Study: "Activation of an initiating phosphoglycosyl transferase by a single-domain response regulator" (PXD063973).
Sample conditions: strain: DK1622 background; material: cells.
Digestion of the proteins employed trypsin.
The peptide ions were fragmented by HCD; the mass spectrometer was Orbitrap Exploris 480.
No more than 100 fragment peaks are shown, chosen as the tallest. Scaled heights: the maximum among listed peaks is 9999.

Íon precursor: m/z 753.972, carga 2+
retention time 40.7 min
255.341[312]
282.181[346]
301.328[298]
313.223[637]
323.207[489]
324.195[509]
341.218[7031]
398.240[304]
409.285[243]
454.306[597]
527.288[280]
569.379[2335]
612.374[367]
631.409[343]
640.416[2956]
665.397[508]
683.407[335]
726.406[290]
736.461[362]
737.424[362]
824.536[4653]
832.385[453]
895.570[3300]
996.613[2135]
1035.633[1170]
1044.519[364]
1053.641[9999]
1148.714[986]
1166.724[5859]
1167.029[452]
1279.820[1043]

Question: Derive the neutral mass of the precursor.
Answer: By the relation M = (m/z − 1.00728) × 2, M is 1505.929 Da.

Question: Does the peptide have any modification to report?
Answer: Nope.

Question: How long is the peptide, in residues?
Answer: The peptide has 15 residues.

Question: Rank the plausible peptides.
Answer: NLLLGTAALAPLLAR
ID confidence: very strong

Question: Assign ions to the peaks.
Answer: [(282.181, "internal LAP"), (313.223, "a3"), (323.207, "b3-H2O"), (324.195, "b3-NH3"), (341.218, "b3"), (454.306, "b4"), (569.379, "y5"), (612.374, "b6"), (631.409, "y13-H2O^2+"), (640.416, "y6"), (665.397, "b7-H2O"), (683.407, "b7"), (736.461, "y7-NH3"), (737.424, "b8-NH3"), (824.536, "y8"), (895.570, "y9"), (996.613, "y10"), (1035.633, "b11"), (1053.641, "y11"), (1148.714, "b12"), (1166.724, "y12"), (1279.820, "y13")]